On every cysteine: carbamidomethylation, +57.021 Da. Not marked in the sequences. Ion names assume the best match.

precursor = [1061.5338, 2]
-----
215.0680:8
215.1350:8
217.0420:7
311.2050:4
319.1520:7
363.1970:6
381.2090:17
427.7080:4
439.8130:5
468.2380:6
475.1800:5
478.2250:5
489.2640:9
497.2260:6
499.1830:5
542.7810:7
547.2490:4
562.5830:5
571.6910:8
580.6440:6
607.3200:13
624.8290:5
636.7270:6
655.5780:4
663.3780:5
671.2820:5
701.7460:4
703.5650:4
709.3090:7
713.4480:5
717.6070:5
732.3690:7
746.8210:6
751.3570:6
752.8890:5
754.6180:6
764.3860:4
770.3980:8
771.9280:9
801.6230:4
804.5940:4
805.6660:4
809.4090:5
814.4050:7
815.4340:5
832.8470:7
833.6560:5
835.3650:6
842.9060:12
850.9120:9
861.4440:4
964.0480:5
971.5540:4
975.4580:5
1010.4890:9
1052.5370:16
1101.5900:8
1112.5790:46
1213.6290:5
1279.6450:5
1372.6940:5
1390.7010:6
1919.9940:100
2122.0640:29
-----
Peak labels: y8 = 732.3690, y12 = 1112.5790, y13 +T = 1213.6290, y13++ = 607.3200, y17++ = 770.3980, y21 = 1919.9940, b8 = 751.3570, b11 +GTT = 1010.4890, b15 = 1390.7010, b5-H2O = 478.2250, b15-H2O = 1372.6940, prec-H2O++ = 1052.5370, prec = 2122.0640
Peptide: DSPPVSPAGTTPPVSPFAGAGGR (confidence 0.90)
PTMs: none; Theoretical neutral mass: 2121.0491 Da; Precursor mass error: +1.9 ppm; Share of listed intensity explained: 45%; Bonds covered: 6 of 22; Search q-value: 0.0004; Order not fixed by the main ion series: D1-S2, P3-S6, P7-A8, G9-T10, P12-S15, P16-R23

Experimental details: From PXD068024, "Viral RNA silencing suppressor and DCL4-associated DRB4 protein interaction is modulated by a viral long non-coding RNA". The sample derives from Nicotiana benthamiana. Recorded for this sample: material: leaf; treatment: TurboID-EYFP-p14 (bait); extract: streptavidin enrichment of biotinylated proteins; dose: 200 µM biotin; time: 40 h post-infiltration plus 6 h biotin; method: timsTOF Pro 2, DDA. Peptides were generated by digestion with trypsin.